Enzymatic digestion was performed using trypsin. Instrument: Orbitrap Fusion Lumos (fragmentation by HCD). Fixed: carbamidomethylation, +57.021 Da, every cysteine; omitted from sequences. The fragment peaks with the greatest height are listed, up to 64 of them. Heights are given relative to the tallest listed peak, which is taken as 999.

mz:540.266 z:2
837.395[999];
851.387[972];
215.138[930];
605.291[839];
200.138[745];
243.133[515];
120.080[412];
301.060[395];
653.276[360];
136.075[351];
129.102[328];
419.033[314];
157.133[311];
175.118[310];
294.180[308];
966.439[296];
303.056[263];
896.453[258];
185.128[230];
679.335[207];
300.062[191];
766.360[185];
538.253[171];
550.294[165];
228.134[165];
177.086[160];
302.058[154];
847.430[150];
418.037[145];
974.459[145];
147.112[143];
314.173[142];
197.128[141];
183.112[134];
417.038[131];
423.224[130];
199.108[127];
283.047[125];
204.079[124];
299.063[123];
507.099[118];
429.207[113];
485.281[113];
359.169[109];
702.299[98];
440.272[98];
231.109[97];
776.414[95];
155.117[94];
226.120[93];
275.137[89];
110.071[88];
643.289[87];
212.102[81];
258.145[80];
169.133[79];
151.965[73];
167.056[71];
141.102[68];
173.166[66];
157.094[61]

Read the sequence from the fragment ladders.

A neutral mass of 1078.517 Da follows from the precursor at m/z 540.266 with charge 2+.

y-ion ladder, read starting at the C-terminus, from H2O plus a proton (19.018):
y1 147.112: +128.094 = K
y2 294.180: +147.068 = F
y3 423.224: +129.044 = E
y4 538.253: +115.029 = D
y5 653.276: +115.023 = D
y6 766.360: +113.084 = L/I
y7 837.395: +71.035 = A
y8 966.439: +129.044 = E
Last y -> MH+ (whole peptide): 113.09 = L/I

b ladder from the N-terminus, baseline proton = 1.007:
b2 243.133: +242.126 = a gap consistent with E + L/I, or K + N
b3 314.173: +71.040 = A

With a calculated mass of 1078.518 Da, LEAIDDEFK is the matched peptide. The mass differences alone cannot distinguish L from I.

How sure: very strong
Peak annotations:
147.112: y1
294.180: y2
423.224: y3
538.253: y4
653.276: y5
766.360: y6
837.395: y7
966.439: y8
243.133: b2
314.173: b3
129.102: y1-H2O
215.138: a2
120.080: imm(F)